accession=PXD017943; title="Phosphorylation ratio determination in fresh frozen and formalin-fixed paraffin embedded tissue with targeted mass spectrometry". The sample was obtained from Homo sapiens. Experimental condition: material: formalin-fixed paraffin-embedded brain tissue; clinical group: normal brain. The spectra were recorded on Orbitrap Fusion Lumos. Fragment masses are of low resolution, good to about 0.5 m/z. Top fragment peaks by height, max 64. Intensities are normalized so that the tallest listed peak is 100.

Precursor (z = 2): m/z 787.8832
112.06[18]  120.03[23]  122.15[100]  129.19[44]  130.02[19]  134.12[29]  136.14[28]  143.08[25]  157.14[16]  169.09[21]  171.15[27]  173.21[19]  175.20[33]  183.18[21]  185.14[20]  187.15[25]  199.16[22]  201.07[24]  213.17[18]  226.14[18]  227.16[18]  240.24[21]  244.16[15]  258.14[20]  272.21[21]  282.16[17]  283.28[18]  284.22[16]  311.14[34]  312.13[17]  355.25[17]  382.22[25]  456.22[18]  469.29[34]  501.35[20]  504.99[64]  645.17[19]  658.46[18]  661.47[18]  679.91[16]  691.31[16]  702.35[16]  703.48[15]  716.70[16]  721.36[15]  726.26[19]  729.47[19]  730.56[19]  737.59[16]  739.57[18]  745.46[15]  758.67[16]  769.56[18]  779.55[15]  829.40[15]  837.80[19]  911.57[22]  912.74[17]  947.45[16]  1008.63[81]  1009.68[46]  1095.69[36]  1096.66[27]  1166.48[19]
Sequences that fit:
#1 GLS[Phospho]AASPPLAETGAPR (60%)
#2 GLSAAS[Phospho]PPLAETGAPR (40%)
Protein: ProSAAS (PCSK1N, Q9UHG2)
Measured neutral mass: 1573.752 Da
What each peak is, assuming the first: 157.14 [y1-H2O] | 171.15 [b2] | 175.20 [y1] | 240.24 [b3-H3PO4] | 272.21 [y2] | 311.14 [b4-H3PO4] | 382.22 [b5-H3PO4 or y4-H2O] | 469.29 [b6-H3PO4] | 501.35 [y5] | 504.99 [y10++] | 911.57 [y9] | 1008.63 [y10] | 1009.68 [y10 isotope] | 1095.69 [y11] | 1096.66 [y11 isotope]